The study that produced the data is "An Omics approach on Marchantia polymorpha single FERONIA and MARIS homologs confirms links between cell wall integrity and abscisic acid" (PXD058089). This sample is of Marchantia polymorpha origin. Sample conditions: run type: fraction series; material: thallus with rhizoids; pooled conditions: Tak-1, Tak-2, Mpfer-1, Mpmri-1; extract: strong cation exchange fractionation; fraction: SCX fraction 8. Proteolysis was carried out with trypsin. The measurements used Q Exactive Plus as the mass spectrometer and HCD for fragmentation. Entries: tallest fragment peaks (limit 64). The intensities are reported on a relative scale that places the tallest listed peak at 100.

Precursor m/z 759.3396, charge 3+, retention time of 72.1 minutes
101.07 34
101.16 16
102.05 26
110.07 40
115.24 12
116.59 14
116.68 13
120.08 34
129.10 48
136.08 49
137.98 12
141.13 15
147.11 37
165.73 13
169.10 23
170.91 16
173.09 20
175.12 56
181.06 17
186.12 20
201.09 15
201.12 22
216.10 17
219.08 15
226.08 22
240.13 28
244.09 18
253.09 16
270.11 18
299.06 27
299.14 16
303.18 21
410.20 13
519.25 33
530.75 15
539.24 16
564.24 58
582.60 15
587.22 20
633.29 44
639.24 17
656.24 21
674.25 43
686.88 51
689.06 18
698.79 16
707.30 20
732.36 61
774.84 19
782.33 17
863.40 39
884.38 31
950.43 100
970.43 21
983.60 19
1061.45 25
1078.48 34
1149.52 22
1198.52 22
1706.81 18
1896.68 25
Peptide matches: {"HDYGNSPLNEAQSMVNSEQR": "firm, 99%"}
PTMs: none
Molecular formula: C92H142N30O36S
Intensity explained: 59%
Bonds covered: 13 of 19
Precursor neutral mass: 2274.997 Da
Stretches of unproven order: H1-D2, Y3-N5, P7-L8, N9-E10, S17-E18
Peak labels:
m/z 175.12: y1+ +R
m/z 303.18: y2+ +Q
m/z 519.25: y4+ +SE
m/z 633.29: y5+ +N
m/z 732.36: y6+ +V
m/z 863.40: y7+ +M
m/z 950.43: y8+ +S
m/z 1078.48: y9+ +Q
m/z 1149.52: y10+ +A
m/z 253.09: b2+ +HD
m/z 587.22: b5+ +YGN
m/z 674.25: b6+ +S
m/z 884.38: b8+ +PL
m/z 564.24: b10++ +NE
m/z 1198.52: b11+ +A
m/z 707.30: b13++ +QS
m/z 1061.45: y9-NH3+
m/z 530.75: y9-H2O++
m/z 656.24: b6-H2O+
m/z 698.79: b13-NH3++
m/z 173.09: internal EA-CO
m/z 201.09: internal EA
m/z 216.10: internal QS
m/z 219.08: internal SM
m/z 226.08: internal NE-H2O
m/z 244.09: internal NE
m/z 101.07: immonium Q
m/z 102.05: immonium E
m/z 110.07: immonium H
m/z 136.08: immonium Y